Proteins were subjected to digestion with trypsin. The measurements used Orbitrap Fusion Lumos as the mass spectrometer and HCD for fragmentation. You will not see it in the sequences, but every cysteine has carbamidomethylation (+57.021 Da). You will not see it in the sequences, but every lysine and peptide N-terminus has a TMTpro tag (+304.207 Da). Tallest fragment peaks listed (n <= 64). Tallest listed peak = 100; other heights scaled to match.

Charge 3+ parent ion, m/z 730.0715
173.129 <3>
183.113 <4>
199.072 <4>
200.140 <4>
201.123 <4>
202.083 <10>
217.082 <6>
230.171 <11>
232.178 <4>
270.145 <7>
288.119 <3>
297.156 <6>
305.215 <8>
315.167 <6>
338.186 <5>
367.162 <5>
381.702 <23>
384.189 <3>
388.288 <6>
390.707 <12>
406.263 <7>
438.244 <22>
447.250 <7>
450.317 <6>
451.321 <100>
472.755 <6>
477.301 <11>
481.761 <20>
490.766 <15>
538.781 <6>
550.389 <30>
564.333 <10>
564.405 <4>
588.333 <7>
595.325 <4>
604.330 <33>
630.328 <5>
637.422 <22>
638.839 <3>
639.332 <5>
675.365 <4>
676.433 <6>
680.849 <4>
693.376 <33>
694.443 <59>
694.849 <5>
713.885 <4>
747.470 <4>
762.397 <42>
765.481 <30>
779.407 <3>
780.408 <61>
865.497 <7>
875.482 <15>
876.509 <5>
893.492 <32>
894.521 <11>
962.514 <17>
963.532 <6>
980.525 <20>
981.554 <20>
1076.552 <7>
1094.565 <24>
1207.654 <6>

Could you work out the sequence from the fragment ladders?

Precursor m/z 730.0715 at 3+ works out to 2187.193 Da neutral mass.

Stepping through the y ions from the C-terminus, beginning from water plus a proton (19.018):
y1 451.321: +432.303 = K(+304.21)
y2 550.389: +99.068 = V
y3 637.422: +87.033 = S
y4 694.443: +57.021 = G
y5 765.481: +71.038 = A
y6 894.521: +129.040 = E
y7 981.554: +87.033 = S
Mass difference, last y ion to MH+: 1206.65 = unidentified residues

b series, read from the N-terminus, beginning at a proton (1.007):
b1 406.263: +405.256 = T with the terminal +304.21
b2 477.301: +71.038 = A
b3 564.333: +87.032 = S
b4 693.376: +129.043 = E
b5 780.408: +87.032 = S
b6 893.492: +113.084 = L/I
b7 980.525: +87.033 = S
b8 1094.565: +114.040 = N
b9 1207.654: +113.089 = L/I

Spectrum assigned to TASESISNLSEAGSVK (calc. 2187.188 Da). These steps cannot tell L from I.

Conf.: confident, 99%
Ions assigned: 451.321 (y1), 780.408 (b5), 694.443 (y4), 762.397 (b5-H2O), 693.376 (b4), 893.492 (b6), 550.389 (y2), 765.481 (y5), 1094.565 (b8), 637.422 (y3), 980.525 (b7), 981.554 (y7), 962.514 (b7-H2O), 875.482 (b6-H2O), 477.301 (b2), 894.521 (y6), 202.083 (internal SN), 564.333 (b3), 305.215 (intact tag), 865.497 (a6), 1076.552 (b8-H2O), 406.263 (b1), 676.433 (y4-H2O), 297.156 (internal ISN-H2O), 315.167 (internal ISN), 217.082 (internal SE), 1207.654 (b9), 876.509 (y6-H2O), 747.470 (y5-H2O), 201.123 (internal SI), 675.365 (b4-H2O), 199.072 (internal SE-H2O), 183.113 (internal SI-H2O), 288.119 (internal ASE), 173.129 (internal SI-CO)